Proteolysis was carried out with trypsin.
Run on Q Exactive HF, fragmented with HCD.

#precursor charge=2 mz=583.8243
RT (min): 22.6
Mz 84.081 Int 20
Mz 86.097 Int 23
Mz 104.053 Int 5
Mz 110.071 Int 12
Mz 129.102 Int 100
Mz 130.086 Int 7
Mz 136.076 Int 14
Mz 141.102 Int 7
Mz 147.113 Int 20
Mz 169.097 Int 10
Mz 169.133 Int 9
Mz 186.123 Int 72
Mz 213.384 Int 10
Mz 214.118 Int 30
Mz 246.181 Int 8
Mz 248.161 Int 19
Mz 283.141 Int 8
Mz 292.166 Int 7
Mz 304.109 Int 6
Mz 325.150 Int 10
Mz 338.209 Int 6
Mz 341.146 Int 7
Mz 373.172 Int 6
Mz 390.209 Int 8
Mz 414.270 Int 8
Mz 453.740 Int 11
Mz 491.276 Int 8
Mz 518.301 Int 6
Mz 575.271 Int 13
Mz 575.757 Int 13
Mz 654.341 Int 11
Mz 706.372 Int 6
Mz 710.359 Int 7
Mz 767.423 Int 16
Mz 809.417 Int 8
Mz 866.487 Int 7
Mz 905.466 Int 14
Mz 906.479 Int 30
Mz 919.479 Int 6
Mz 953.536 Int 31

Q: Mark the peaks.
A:
ion	m/z
y1 +K	147.113
y2 +T	248.161
y4 +KD	491.276
y5 +Y	654.341
y6 +I	767.423
y7 +V	866.487
y8 +S	953.536
b2 +NV	214.118
b8	919.479
y1-18	129.102
y1-17	130.086
b3-18	283.141
a2	186.123
imm. K-17	84.081
imm. L/I	86.097
imm. Y	136.076

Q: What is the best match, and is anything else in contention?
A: NVSVIYKDTK (confidence 99%)